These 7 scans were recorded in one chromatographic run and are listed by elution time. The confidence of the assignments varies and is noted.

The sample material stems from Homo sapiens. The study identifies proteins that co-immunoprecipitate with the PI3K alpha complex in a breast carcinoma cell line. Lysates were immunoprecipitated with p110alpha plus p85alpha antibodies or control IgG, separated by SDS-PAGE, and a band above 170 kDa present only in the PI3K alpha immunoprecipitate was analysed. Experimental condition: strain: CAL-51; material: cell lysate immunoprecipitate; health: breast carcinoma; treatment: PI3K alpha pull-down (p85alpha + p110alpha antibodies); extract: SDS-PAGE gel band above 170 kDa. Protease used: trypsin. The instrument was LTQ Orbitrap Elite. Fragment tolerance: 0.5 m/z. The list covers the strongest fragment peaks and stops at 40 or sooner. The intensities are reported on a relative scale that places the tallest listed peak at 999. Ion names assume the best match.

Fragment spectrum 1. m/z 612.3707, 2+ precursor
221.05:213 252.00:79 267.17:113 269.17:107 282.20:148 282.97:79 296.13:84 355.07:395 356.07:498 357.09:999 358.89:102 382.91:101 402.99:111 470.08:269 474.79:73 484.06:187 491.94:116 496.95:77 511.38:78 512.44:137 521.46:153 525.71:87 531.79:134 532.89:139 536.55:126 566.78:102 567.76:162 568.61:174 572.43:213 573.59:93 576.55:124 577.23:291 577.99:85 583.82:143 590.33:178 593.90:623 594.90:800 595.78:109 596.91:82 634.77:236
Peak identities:
470.08,y(4)
252.00,b(3)-H2O
357.09,b(4) or y(3)
Assignment: TPASQGVILPIK (0.90)
Molecular formula: C56H98N14O16; Bonds covered: 1 of 11; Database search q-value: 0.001

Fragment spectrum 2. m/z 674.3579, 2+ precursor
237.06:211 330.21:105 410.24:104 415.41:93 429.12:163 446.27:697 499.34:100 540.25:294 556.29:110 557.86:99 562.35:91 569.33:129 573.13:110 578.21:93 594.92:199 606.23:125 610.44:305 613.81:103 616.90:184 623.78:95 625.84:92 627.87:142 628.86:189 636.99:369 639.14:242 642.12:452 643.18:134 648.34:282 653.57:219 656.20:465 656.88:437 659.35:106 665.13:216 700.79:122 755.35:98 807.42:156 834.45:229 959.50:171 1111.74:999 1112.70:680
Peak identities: no assignments
Assignment: none found

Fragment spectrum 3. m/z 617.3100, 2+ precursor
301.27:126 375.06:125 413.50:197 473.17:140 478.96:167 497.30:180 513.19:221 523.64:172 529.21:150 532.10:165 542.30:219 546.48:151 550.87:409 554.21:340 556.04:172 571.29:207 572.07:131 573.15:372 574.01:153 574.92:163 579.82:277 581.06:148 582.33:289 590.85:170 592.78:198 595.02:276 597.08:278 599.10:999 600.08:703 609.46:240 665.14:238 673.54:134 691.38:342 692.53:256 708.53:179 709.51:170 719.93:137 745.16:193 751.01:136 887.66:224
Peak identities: no assignments
Assignment: no reliable match

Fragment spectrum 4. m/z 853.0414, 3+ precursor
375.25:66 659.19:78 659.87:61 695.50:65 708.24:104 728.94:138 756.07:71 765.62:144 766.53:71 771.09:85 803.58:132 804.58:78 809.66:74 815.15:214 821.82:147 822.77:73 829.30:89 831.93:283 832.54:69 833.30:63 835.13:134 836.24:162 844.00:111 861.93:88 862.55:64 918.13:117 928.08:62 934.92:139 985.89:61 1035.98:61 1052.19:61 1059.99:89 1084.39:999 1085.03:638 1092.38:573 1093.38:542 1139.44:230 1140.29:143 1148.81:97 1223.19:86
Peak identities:
659.87,y(11)++
695.50,y(12)++ +A
861.93,y(15)++ +SDM
1092.38,y(19)++
771.09,y(20)+++ +Q
815.15,y(21)+++ +M
375.25,b(3) +DMQ
835.13,b(7)
985.89,b(17)++
Assignment: DMQPSM[Oxidation]ESDMALVKDM[Oxidation]ELPTEK (0.40); alternatively DM[Oxidation]QPSMESDMALVKDM[Oxidation]ELPTEK (0.10); alternatively DMQPSMESDM[Oxidation]ALVKDM[Oxidation]ELPTEK (0.05)

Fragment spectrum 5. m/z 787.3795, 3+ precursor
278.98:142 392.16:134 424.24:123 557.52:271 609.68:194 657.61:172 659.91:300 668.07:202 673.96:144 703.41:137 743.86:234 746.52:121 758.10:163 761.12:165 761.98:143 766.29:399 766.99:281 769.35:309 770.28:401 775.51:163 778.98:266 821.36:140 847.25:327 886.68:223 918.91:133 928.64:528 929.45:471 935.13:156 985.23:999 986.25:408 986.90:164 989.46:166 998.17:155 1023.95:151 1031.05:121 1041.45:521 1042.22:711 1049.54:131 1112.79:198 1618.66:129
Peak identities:
761.12,y(6)
659.91,y(12)++
766.99,y(14)++ +TL
847.25,y(15)++ +C[Carbamidomethyl]
928.64,y(16)++ +Y
985.23,y(17)++ +L
1041.45,y(18)++ +I
278.98,b(2) +M[Oxidation]M
392.16,b(3) +I
668.07,b(5) +LY
1042.22,b(8) +C[Carbamidomethyl]TL
657.61,b(11)++ +LAS
Assignment: M[Oxidation]MILYC[Carbamidomethyl]TLLASAQSEAEKER (0.45); alternatively MM[Oxidation]ILYC[Carbamidomethyl]TLLASAQSEAEKER (0.40)

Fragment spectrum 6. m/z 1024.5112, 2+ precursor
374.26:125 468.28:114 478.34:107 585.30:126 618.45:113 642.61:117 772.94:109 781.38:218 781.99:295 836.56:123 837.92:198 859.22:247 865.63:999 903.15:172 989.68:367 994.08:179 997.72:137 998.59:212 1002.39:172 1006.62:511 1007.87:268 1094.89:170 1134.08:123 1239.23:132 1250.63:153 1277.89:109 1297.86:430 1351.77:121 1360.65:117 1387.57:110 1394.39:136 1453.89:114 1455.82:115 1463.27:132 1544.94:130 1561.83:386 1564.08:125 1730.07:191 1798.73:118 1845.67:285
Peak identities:
989.68,y(8)
1250.63,y(10) +NF
1351.77,y(11) +T
1561.83,y(13) +PI
837.92,y(14)++ +L
374.26,b(3) +IPY
1730.07,b(14)
1544.94,y(13)-NH3
Assignment: IPYLPITNFNQNWQDGK (0.80)

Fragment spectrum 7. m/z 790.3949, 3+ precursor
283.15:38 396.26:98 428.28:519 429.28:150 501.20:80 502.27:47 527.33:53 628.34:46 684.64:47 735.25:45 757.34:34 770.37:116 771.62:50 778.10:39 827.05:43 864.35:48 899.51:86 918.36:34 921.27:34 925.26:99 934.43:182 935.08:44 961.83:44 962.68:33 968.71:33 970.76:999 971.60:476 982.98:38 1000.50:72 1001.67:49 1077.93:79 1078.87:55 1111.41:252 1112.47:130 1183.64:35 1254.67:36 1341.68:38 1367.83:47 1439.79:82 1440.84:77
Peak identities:
428.28,y(4)
527.33,y(5) +V
770.37,y(7) +DQ
899.51,y(8) +E
1000.50,y(9) +T
501.20,y(9)++
429.28,y(4) 13C
1001.67,y(9) 13C
Assignment: NVC[Carbamidomethyl]LPPEM[Oxidation]EVALTEDQVPALK (0.90)
Molecular formula: C102H169N25O35S2; Bonds covered: 5 of 20; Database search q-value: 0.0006